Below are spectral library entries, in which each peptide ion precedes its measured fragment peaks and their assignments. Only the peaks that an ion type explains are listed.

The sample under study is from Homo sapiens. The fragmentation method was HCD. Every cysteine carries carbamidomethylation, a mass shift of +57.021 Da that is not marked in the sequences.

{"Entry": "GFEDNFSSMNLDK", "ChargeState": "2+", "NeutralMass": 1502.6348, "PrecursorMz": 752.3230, "ions": [[120.081, 56, "imm. F"], [129.102, 8, "y1-H2O"], [130.086, 4, "y1-NH3"], [147.113, 10, "y1"], [177.102, 100, "a2"], [205.097, 49, "b2"], [227.066, 6, "int ED-H2O"], [230.078, 4, "int DN"], [245.075, 5, "int ED"], [249.123, 3, "int FE-CO"], [262.140, 23, "y2"], [277.118, 6, "int FE"], [333.124, 3, "int SMN"], [334.140, 6, "b3"], [341.109, 11, "int EDN-H2O"], [359.119, 5, "int EDN"], [375.224, 12, "y3"], [392.144, 7, "int FED"], [449.167, 5, "b4"], [472.238, 5, "y4-NH3"], [474.199, 5, "int MNLD"], [489.271, 19, "y4"], [546.182, 10, "b5-NH3"], [620.309, 11, "y5"], [693.252, 6, "b6-NH3"], [707.339, 28, "y6"], [710.275, 3, "b6"], [777.349, 4, "y7-NH3"], [794.371, 70, "y7"], [941.438, 28, "y8"], [1055.480, 16, "y9"], [1170.510, 25, "y10"], [1281.536, 4, "y11-H2O"], [1282.531, 4, "y11-NH3"], [1299.548, 9, "y11"]]}
How sure: 0.99